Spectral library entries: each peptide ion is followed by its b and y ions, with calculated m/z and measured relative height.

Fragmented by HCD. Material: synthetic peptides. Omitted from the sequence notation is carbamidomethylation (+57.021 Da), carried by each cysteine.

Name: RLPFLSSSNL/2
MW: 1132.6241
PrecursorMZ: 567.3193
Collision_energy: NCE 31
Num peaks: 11
132.102 27 y1
246.145 17 y2
270.192 28 b2
314.202 7 b5++
357.719 10 b6++
514.314 49 b4
627.398 100 b5
714.430 47 b6
801.462 25 b7
888.494 48 b8
1002.537 55 b9

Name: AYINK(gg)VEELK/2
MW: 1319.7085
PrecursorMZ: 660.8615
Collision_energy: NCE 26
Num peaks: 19
147.113 18 y1
235.108 53 b2
260.197 19 y2
348.192 13 b3
389.239 10 y3
462.235 5 b4
487.269 13 y7++
518.282 24 y4
543.811 74 y8++
617.350 30 y5
625.343 18 y9++
704.373 13 b5
803.441 10 b6
859.488 28 y6
932.484 5 b7
973.531 100 y7
1061.526 11 b8
1086.615 53 y8
1174.610 11 b9

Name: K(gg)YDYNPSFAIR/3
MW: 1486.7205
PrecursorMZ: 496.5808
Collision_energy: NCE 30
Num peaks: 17
136.074 37 Imm-Y
175.119 16 y1
253.658 3 y4++
288.203 9 y2
345.700 56 y6++
359.240 34 y3
399.674 4 b5++
406.208 11 b2
506.309 100 y4
521.235 30 b3
593.341 68 y5
657.312 2 b10++
684.299 33 b4
690.393 68 y6
798.342 39 b5
804.436 1 y7
982.427 1 b7

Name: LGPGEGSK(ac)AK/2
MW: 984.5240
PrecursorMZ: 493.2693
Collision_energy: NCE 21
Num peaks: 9
171.113 2 b2
408.217 100 y8++
436.727 20 y9++
454.230 3 b5
532.309 8 y5
661.352 2 y6
718.373 4 y7
815.426 4 y8
872.447 4 y9

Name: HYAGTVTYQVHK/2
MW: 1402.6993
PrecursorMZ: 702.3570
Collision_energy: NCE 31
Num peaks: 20
147.113 9 y1
284.172 38 y2
301.130 100 b2
372.167 10 b3
383.240 12 y3
429.188 4 b4
511.299 8 y4
516.777 2 y9++
530.236 3 b5
629.304 14 b6
674.362 6 y5
730.352 8 b7
775.410 15 y6
874.478 5 y7
893.415 5 b8
1021.474 13 b9
1032.547 22 y9
1103.584 64 y10
1120.542 20 b10
1266.648 25 y11

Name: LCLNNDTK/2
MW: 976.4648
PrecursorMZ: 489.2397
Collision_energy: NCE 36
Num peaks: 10
147.113 34 y1
248.160 100 y2
274.122 75 b2
363.187 28 y3
387.206 5 b3
432.698 5 y7++
477.230 36 y4
591.273 77 y5
704.357 99 y6
864.388 55 y7

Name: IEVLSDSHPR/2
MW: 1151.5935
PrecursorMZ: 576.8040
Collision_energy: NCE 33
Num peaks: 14
175.119 16 y1
243.134 100 b2
272.172 21 y2
342.202 32 b3
349.664 5 y6++
406.206 9 y7++
455.741 10 y8++
496.263 41 y4
520.262 6 y9++
611.290 21 y5
698.322 99 y6
811.406 86 y7
910.474 77 y8
1039.517 22 y9

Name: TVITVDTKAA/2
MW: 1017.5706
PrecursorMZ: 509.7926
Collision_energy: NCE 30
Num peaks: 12
161.092 4 y2
201.123 100 b2
289.187 12 y3
314.207 11 b3
353.193 2 y7++
390.235 18 y4
409.735 7 y8++
415.255 5 b4
505.262 22 y5
604.330 34 y6
705.378 51 y7
818.462 61 y8

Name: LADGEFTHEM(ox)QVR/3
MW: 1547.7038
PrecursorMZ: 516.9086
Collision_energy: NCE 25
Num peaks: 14
175.119 1 y1
185.128 18 b2
300.155 3 b3
408.195 2 y6++
458.719 2 y7++
532.253 6 y8++
549.281 1 y4
596.774 2 y9++
625.285 21 y10++
678.324 2 y5
682.799 100 y11++
718.317 50 y12++
815.383 2 y6
916.431 1 y7

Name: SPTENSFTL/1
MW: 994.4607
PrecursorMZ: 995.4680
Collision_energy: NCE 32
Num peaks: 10
185.092 42 b2
233.150 18 y2
286.140 30 b3
380.218 5 y3
415.182 78 b4
529.225 100 b5
616.257 81 b6
763.326 24 b7
864.373 14 b8
908.436 11 y8

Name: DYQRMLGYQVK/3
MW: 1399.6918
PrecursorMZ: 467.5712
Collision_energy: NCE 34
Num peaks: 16
147.113 100 y1
246.181 43 y2
279.098 10 b2
282.132 33 b4++
347.652 2 b5++
374.240 12 y3
497.779 29 y8++
537.303 10 y4
561.808 92 y9++
563.257 49 b4
594.325 73 y5
643.340 10 y10++
694.298 20 b5
707.409 14 y6
838.449 2 y7
864.403 2 b7

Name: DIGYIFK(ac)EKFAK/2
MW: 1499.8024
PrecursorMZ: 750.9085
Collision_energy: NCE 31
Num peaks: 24
147.113 12 y1
218.150 12 y2
229.118 33 b2
286.140 59 b3
365.218 16 y3
449.203 33 b4
470.269 12 y7++
493.313 16 y4
526.811 19 y8++
562.287 7 b5
608.342 18 y9++
622.356 18 y5
636.853 61 y10++
693.395 12 y11++
709.356 3 b6
792.461 30 y6
879.461 2 b7
939.530 100 y7
1008.504 2 b8
1052.614 65 y8
1215.677 11 y9
1272.699 48 y10
1283.667 6 b10
1354.704 5 b11